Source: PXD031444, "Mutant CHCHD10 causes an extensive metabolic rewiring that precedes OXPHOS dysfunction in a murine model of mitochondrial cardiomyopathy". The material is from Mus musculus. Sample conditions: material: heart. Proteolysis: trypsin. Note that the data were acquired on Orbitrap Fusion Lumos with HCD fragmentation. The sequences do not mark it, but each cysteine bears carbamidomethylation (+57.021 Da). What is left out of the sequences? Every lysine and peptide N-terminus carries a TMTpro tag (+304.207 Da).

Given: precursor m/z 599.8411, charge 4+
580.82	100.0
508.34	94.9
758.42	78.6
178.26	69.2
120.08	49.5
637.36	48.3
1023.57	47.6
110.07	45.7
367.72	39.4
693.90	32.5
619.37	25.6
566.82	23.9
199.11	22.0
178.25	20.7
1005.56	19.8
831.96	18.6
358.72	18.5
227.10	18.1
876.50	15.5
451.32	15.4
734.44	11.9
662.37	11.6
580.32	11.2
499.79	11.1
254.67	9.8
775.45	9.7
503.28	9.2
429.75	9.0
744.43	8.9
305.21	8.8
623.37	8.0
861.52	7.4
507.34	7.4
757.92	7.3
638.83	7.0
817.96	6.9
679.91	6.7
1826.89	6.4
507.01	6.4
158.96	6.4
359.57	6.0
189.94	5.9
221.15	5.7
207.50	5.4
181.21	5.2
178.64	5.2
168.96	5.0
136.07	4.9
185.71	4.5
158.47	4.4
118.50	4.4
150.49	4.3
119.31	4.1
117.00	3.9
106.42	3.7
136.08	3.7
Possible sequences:
1. VEELTFHLLEFPEGK - firm
Modifications: only the fixed ones; Formula: C100[13C]14H176N20[15N]4O31; Theoretical neutral mass: 2395.3284 Da; Matched intensity: 71%; Cleavages seen: 11 of 14; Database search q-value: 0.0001; Source protein: Calcium-independent phospholipase A2-gamma (Pnpla8, Q8K1N1); Location: 377-391
Fragment assignments:
451.32 y1
508.34 y2
254.67 y2^2
734.44 y4
367.72 y4^2
662.37 b3
775.45 b4
876.50 b5
1023.57 b6
580.82 b7^2
637.36 b8^2
693.90 b9^2
758.42 b10^2
831.96 b11^2
619.37 y3-H2O
358.72 y4-H2O^2
1005.56 b6-H2O
199.11 int PE-CO
227.10 int PE
503.28 int LLEF
110.07 immonium H
120.08 immonium F
305.21 intact tag